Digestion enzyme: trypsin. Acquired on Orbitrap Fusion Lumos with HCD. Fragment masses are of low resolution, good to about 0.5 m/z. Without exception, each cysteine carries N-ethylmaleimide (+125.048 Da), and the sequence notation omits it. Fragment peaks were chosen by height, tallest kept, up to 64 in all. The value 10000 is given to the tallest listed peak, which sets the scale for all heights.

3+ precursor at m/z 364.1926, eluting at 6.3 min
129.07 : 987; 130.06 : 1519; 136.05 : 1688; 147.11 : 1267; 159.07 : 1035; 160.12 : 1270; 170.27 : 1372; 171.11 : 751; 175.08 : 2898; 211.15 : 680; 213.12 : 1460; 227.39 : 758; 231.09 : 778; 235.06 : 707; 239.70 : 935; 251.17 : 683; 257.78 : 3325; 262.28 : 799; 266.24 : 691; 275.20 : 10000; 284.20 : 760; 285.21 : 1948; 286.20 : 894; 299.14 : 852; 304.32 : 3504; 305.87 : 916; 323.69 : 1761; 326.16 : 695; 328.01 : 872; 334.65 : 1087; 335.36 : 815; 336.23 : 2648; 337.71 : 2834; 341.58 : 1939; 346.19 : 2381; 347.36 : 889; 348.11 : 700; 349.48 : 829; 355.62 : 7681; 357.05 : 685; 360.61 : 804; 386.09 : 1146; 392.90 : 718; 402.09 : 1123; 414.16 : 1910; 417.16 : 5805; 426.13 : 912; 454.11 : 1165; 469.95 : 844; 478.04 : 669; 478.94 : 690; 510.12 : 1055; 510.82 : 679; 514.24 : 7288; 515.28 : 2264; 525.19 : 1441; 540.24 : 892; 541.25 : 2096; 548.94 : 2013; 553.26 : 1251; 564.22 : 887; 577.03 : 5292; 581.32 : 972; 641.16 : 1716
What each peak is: 129.07: b2, 136.05: Y immonium, 175.08: y1, 257.78: y4++, 285.21: b3, 304.32: y2, 337.71: b6++, 414.16: b4, 417.16: y3, 514.24: y4, 515.28: y4 13C
Top hit: AGREYPLER 0.99
Modified residues: none
Share of listed intensity explained: 31%
Bonds covered: 7 of 8
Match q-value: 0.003
Precursor neutral mass: 1089.556 Da